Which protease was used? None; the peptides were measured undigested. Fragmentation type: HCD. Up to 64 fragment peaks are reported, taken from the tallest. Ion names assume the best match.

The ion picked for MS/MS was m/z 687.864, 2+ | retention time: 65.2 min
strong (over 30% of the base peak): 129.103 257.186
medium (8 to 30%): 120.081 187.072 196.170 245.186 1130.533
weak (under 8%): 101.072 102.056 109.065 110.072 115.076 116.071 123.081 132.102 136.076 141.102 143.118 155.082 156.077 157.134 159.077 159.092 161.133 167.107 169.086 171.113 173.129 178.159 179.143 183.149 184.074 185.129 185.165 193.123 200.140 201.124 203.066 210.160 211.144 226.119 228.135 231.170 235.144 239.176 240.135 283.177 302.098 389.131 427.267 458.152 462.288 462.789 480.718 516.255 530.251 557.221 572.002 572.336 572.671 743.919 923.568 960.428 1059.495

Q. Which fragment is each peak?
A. 132.102 [y1]; 245.186 [y2]; 187.072 [b2]; 302.098 [b3]; 389.131 [b4]; 960.428 [b9]; 480.718 [b9++]; 1059.495 [b10]; 530.251 [b10++]; 1130.533 [b11]; 458.152 [b5-H2O]; 557.221 [b6-H2O]; 159.077 [a2]; 101.072 [Q immonium]; 102.056 [E immonium]

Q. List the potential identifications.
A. {"DADSSVEKQVALL": 0.99}

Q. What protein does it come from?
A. Protachykinin-1 (Tac1, P41539), residues 72 to 84.

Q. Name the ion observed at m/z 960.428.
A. The ion b9 gives the peak at m/z 960.428; it corresponds to the first 9 residues (DADSSVEKQ), charge 1+.

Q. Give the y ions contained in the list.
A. y1 and y2.